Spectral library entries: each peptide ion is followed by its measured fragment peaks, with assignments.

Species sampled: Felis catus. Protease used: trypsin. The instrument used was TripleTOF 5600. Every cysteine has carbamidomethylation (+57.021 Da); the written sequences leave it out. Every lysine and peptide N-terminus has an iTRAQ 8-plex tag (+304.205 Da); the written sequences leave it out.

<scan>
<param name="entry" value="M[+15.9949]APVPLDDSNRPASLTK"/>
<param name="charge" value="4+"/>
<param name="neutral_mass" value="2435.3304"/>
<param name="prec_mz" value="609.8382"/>
<mz>110.073 143.104 163.102 169.135 175.123 183.149 201.182 203.184 205.193 219.192 221.192 223.206 305.207 388.246 431.295 451.317 452.244 452.248 453.239 459.280 495.270 495.288 522.277 523.263 523.285 552.369 627.406 639.372 655.416 691.392 691.418 719.376 719.411 920.565 973.519 1285.624 1413.709 1413.801 1507.786 1717.933</mz>
<RelativeIntensity>9 9 9 21 9 25 27 23 16 20 11 12 25 17 9 18 12 100 10 16 10 17 9 22 81 11 8 8 11 10 9 10 22 8 10 8 17 8 11 23</RelativeIntensity>
<annotation>"" "" "" "" "" "" "" "" "" "" "" "" "" "" "" "y1" "" "b1" "" "" "" "a2" "" "" "b2" "y2" "" "y9++" "" "" "" "" "b4" "y6" "" "" "" "" "y11" "y13"</annotation>
</scan>
Assignment confidence: very high, 99%

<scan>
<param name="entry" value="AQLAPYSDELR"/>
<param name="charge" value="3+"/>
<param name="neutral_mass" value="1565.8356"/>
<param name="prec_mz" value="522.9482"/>
<mz>136.075 158.089 175.117 197.129 201.183 233.128 288.204 304.221 305.206 305.209 362.224 376.249 388.245 393.222 393.275 406.252 417.241 434.239 434.261 444.304 451.312 451.330 463.179 464.263 476.315 504.308 519.342 563.280 563.295 577.347 590.377 617.385 617.408 619.298 731.422 782.358 846.446 879.404 879.431 950.464</mz>
<RelativeIntensity>22 17 46 14 18 23 35 11 21 27 11 76 25 13 19 19 11 16 24 11 12 10 12 22 16 100 12 12 11 11 13 23 12 26 11 20 14 29 52 10</RelativeIntensity>
<annotation>"immonium Y" "y1-NH3" "y1" "" "" "" "y2" "" "" "cleaved tag" "" "b1" "" "" "" "" "y3" "" "" "" "" "" "internal PYSD" "" "a2" "b2" "" "" "" "" "" "b3" "" "y5" "" "y6" "" "" "y7" "y8"</annotation>
</scan>
Assignment confidence: very high, 99%

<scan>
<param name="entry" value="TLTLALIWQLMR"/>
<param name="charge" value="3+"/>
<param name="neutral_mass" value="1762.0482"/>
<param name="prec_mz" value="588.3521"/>
<mz>141.104 159.091 170.061 175.120 256.267 289.132 298.122 300.168 305.206 315.141 388.245 388.260 406.249 406.265 419.240 451.325 501.333 519.328 519.343 547.295 576.373 602.369 602.388 620.365 620.397 705.468 715.461 733.368 733.393 733.451 733.477 804.487 804.512 804.534 846.460 917.601 959.522 959.561 1030.582 1030.609</mz>
<RelativeIntensity>29 72 26 55 26 36 30 28 26 50 38 32 44 50 50 20 26 34 32 52 26 77 92 26 100 21 30 90 86 27 100 35 82 39 77 37 32 24 26 21</RelativeIntensity>
<annotation>"" "immonium W" "" "y1" "" "y2-NH3" "" "internal IW" "" "" "" "" "" "b1" "y3" "" "b2-H2O" "" "b2" "y4" "" "" "b3-H2O" "" "b3" "" "b4-H2O" "" "y5" "" "b4" "" "b5" "" "y6" "b6" "" "y7" "y8" ""</annotation>
</scan>
Assignment confidence: very high, 99%

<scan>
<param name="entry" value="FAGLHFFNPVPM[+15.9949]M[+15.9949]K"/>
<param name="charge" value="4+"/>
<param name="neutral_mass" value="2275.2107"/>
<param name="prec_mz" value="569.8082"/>
<mz>110.072 136.075 145.098 147.112 153.104 162.102 201.184 203.185 205.191 219.202 221.197 223.201 305.212 392.244 418.298 451.310 451.330 452.273 475.295 490.300 523.310 534.353 546.237 580.328 580.356 588.379 665.431 693.393 693.417 693.440 693.465 714.440 715.463 723.467 778.447 802.479 830.448 830.479 977.548 1238.644</mz>
<RelativeIntensity>76 15 20 16 22 11 28 18 29 22 13 20 18 13 11 36 15 30 12 17 22 19 13 60 24 15 41 15 100 22 20 26 11 14 22 13 13 63 17 33</RelativeIntensity>
<annotation>"immonium H" "" "" "" "" "" "" "" "" "" "" "" "" "" "" "y1" "" "b1" "" "" "b2" "" "internal HFFN" "b3" "" "" "" "" "b4" "" "" "" "" "" "" "a5" "" "b5" "b6" "b8"</annotation>
</scan>
Assignment confidence: very high, 99%